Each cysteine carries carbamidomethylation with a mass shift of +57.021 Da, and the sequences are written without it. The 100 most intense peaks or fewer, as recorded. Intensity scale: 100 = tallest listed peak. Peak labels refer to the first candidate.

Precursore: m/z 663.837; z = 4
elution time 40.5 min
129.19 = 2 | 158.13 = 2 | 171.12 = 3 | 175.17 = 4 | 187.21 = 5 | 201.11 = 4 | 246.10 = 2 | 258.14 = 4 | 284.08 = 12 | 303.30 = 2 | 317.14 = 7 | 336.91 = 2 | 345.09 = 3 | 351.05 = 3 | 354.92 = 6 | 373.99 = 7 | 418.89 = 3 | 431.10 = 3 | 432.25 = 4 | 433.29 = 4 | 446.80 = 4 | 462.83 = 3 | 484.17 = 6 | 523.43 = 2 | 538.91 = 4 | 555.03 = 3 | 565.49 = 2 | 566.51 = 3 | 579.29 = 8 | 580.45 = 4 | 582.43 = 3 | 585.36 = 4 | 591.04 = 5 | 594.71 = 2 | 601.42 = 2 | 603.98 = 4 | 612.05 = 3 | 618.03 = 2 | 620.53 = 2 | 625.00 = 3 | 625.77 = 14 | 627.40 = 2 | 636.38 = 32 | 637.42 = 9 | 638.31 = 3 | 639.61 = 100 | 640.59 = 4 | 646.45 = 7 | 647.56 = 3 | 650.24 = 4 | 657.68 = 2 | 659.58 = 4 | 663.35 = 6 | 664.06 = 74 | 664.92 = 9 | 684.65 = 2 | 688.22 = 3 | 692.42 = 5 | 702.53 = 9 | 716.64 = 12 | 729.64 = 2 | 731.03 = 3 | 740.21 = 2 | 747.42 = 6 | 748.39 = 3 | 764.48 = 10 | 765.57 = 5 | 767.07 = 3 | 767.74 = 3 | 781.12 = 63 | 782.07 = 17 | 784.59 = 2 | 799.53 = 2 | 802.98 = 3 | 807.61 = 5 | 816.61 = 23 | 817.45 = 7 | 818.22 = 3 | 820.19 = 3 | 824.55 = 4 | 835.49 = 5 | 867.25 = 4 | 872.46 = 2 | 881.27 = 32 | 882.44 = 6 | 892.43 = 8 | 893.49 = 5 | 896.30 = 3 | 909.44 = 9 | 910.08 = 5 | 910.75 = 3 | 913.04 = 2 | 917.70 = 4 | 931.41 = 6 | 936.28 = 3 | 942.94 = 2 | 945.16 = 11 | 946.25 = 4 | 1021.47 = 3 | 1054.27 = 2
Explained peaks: y1 = 175.17, y2 = 246.10, y3 = 317.14, y4 = 432.25, y5 = 579.29, y6 = 636.38, y7 = 764.48, y8 = 835.49, y9 = 892.43, b14 2+ = 639.61, b16 2+ = 716.64, b17 2+ = 781.12, b19 2+ = 881.27, b20 2+ = 909.44, b21 2+ = 945.16, y18 2+ or b18 2+ = 816.61, y6 13C = 637.42, y7 13C = 765.57, y9 13C = 893.49
Top hit: RAVGEALARPGGAAPGEAEGAQGFDAAR (secure, 98%)
PTMs: none | Theoretical neutral mass: 2651.3164 Da | Intensity explained: 47% | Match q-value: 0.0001 | Residues whose order the peaks leave open: R1-A14, P15-G16, A18-E19

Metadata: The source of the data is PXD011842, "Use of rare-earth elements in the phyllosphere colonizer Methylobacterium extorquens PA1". Sample source (organism): Methylorubrum extorquens PA1. Sample conditions: strain: PA1; material: bacterial cells. The protease used was trypsin. Peptides were fragmented with HCD and the spectra were recorded on Orbitrap Fusion. Fragment masses are of low resolution, good to about 0.5 m/z.